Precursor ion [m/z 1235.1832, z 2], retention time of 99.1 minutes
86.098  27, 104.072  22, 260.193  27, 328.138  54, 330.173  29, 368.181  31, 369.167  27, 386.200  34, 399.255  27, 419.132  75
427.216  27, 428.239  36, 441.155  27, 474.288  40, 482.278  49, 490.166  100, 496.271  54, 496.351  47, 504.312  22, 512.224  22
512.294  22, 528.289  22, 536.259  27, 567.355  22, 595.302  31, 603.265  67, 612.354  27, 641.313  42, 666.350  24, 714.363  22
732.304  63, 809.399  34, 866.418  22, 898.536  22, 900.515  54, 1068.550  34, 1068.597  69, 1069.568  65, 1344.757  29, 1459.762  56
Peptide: GVQTLLDAVIDYLPAPTEVVDIK [0.90]
Elemental formula: C113H185N25O36; Monoisotopic mass: 2468.3414 Da; Precursor mass error: +4.2 ppm; Matched intensity: 28%; Backbone bonds with an ion: 7 of 22; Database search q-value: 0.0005; Precursor neutral mass: 2468.352 Da; Stretches of unproven order: G1-T4, L5-I10, Y12-L13, P14-A15, P16-V19, V20-D21, I22-K23
Annotated peaks:
mz,ion
260.193,y2
474.288,y4
900.515,y8
1068.597,y10
1344.757,y12
1459.762,y13
386.200,b4
427.216,internal PTEV
595.302,internal PAPTEV
641.313,internal PTEVVD
86.098,Imm-L/I

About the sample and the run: Conditions of this sample: organism: Helicobacter pylori. Peptides were generated by digestion with trypsin.